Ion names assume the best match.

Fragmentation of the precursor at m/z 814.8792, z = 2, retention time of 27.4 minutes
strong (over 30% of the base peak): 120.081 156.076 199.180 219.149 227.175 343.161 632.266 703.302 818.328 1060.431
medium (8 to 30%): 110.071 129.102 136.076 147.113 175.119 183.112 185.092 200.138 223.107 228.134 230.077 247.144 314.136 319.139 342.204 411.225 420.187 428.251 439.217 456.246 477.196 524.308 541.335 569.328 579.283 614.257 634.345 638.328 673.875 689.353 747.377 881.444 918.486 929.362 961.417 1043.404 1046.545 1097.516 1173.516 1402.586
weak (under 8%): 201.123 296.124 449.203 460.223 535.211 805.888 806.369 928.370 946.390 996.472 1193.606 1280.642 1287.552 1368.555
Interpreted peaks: y(1) +H 156.076; y(2) +Y 319.139; y(3) +T 420.187; y(4) +D 535.211; y(5) +P 632.266; y(6) +A 703.302; y(7) +D 818.328; y(8) +Q 946.390; y(9) +N 1060.431; y(10) +L 1173.516; y(11) +N 1287.552; y(12) +D 1402.586; b(2) +LL 227.175; b(3) +D 342.204; b(4) +N 456.246; b(5) +L 569.328; y(5)-H2O 614.257; y(8)-H2O 928.370; y(8)-NH3 929.362; y(9)-NH3 1043.404; b(4)-NH3 439.217; a(2) 199.180; a(4) 428.251; a(5) 541.335; precursor-NH3^2 806.369; NL-CO internal 200.138; NL internal 228.134; DN internal 230.077; PDT-H2O internal 296.124; PDT internal 314.136; LDN internal 343.161; PDTY internal 477.196; H immonium 110.071; Y immonium 136.076
What it could be:
  LLDNLNQDAPDTYH 99%
Mods: none
Chemical formula: C70H105N19O26
Calculated monoisotopic mass: 1627.7478 Da
Intensity explained: 66%
Bond coverage: 12 of 13
Organism: Homo sapiens
Observed mass: 1627.744 Da
Residues whose order the peaks leave open: none

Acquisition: The sample was obtained from Homo sapiens. Sample details: material: urine; clinical group: healthy; extract: protein fraction (ultrafiltration retentate, digested); fraction: fraction 3-5; method: LC-MS/MS, Q Exactive. The fragmentation method was HCD.